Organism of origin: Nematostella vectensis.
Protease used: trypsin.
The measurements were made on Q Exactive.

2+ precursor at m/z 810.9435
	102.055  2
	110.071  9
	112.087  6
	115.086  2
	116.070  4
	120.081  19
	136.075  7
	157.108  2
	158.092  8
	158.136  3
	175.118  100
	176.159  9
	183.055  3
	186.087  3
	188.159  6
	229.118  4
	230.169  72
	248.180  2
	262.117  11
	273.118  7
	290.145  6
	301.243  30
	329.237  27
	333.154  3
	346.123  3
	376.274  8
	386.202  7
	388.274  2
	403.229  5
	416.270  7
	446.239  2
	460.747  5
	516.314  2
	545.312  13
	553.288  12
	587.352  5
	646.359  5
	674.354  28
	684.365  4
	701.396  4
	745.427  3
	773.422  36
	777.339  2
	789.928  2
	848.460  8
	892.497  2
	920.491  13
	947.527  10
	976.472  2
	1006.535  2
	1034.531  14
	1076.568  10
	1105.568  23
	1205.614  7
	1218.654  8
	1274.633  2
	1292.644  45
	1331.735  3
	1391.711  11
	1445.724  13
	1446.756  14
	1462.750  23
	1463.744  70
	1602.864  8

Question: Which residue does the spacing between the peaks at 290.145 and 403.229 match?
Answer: The difference is 113.084, which corresponds to leucine or isoleucine (L/I), residue mass 113.084.

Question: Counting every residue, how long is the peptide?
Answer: 12 residues in total.

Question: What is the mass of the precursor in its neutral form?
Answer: Neutral mass = 2 × (m/z − 1.00728) = 1619.872 Da.

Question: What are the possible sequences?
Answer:
1. (+229.16)-VSEEVFNAILDR (confidence 0.99)

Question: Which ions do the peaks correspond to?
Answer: 102.055 -> E immonium | 112.087 -> R-NH3 immonium | 120.081 -> F immonium | 157.108 -> y1-H2O | 158.092 -> y1-NH3 | 175.118 -> y1 | 186.087 -> int NA | 229.118 -> int EV | 230.169 -> tag ion | 262.117 -> int FN | 273.118 -> y2-NH3 | 290.145 -> y2 | 301.243 -> a1 | 329.237 -> b1 | 333.154 -> int FNA | 346.123 -> int SEE | 386.202 -> y3-NH3 | 388.274 -> a2 | 403.229 -> y3 | 416.270 -> b2 | 446.239 -> int FNAI | 516.314 -> y4 | 545.312 -> b3 | 587.352 -> y5 | 646.359 -> a4 | 674.354 -> b4 | 684.365 -> y6-NH3 | 701.396 -> y6 | 745.427 -> a5 | 773.422 -> b5 | 848.460 -> y7 | 892.497 -> a6 | 920.491 -> b6 | 947.527 -> y8 | 1006.535 -> a7 | 1034.531 -> b7 | 1076.568 -> y9 | 1105.568 -> b8 | 1205.614 -> y10 | 1218.654 -> b9 | 1274.633 -> y11-H2O | 1292.644 -> y11 | 1331.735 -> b10 | 1446.756 -> b11

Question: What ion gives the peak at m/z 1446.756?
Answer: The signal at m/z 1446.756 corresponds to b11, namely the first 11 residues (VSEEVFNAILD), charge 1+.

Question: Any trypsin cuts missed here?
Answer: Missed sites: 0.

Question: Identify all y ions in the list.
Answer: y1, y2, y3, y4, y5, y6, y7, y8, y9, y10 and y11.